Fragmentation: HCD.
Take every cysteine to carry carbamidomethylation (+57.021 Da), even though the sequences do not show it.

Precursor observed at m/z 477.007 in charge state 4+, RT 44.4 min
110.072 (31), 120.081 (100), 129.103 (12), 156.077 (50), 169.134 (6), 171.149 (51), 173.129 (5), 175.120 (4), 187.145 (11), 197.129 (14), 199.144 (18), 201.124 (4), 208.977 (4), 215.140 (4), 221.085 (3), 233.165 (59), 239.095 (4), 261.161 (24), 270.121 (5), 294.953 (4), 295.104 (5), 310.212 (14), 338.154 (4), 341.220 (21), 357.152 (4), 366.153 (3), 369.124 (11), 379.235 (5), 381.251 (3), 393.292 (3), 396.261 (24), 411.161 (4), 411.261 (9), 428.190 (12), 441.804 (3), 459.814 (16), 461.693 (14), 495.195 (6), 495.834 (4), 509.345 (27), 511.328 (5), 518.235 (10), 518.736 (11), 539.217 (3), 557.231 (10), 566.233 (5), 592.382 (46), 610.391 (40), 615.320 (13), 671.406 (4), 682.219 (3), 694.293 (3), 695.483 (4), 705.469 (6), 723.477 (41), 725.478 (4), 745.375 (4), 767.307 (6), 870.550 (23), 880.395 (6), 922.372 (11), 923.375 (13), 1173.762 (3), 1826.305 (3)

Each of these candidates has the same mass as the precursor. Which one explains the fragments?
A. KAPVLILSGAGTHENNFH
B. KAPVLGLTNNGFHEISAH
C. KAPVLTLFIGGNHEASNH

C. Matches among the b and y ions: 3 for A, 3 for B and 14 for C.

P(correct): 0.99
Fragment ions:
ion	m/z
Imm-H	110.07
Imm-F	120.08
y_1	156.08
int. PV-CO	169.13
int. LT-CO	187.15
int. PV	197.13
int. LT	215.14
int. LF-CO	233.17
int. LF	261.16
y_2	270.12
int. PVL	310.21
y_3	357.15
int. GGNH	366.15
b_4-NH3	379.24
int. APVL	381.25
b_4	396.26
y_4-NH3	411.16
int. PVLT	411.26
y_4	428.19
y_9(2+)	461.69
b_5	509.35
y_10(2+)	518.24
y_10(2+) isotope	518.74
y_5-H2O	539.22
y_5	557.23
b_6-H2O	592.38
b_6	610.39
y_6	694.29
a_7	695.48
b_7-H2O	705.47
b_7	723.48
b_8	870.55
y_9	922.37